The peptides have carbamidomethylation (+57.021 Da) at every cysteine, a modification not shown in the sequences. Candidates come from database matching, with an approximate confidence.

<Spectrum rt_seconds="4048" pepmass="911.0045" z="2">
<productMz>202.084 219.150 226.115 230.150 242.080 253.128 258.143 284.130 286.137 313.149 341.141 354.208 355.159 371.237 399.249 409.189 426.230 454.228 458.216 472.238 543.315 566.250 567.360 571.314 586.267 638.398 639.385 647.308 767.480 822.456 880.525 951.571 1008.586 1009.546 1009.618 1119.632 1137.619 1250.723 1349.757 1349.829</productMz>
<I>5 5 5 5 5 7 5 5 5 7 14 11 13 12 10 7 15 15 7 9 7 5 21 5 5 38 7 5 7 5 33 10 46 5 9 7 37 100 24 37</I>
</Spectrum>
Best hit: LGDSVVIEGALEAPVPVR (0.99)
Share of listed intensity explained: 69%
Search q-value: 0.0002
Precursor neutral mass: 1819.994 Da
Fragment assignments:
- y3, 371.237
- y5, 567.360
- y6, 638.398
- y8, 880.525
- y9, 951.571
- y10, 1008.586
- y11, 1137.619
- y12, 1250.723
- y13, 1349.757
- b3, 286.137
- b5, 472.238
- b6, 571.314
- y3-NH3, 354.208
- y11-H2O, 1119.632
- b4-H2O, 355.159
- b5-H2O, 454.228
- a3, 258.143
- a6, 543.315

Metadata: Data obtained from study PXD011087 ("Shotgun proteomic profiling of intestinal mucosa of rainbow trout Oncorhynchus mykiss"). In terms of species, the sample is from Oncorhynchus mykiss. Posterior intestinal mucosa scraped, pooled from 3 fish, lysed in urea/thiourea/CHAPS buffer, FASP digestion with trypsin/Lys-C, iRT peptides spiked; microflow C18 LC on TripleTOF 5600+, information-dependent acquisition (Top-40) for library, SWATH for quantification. Recorded for this sample: material: posterior intestinal mucosa; treatment: Yersinia ruckeri biotype 2 (A7959-11) bath exposure; time: 3 days post exposure; extract: FASP tryptic digest. For digestion, trypsin was used. MS instrument: TripleTOF 5600.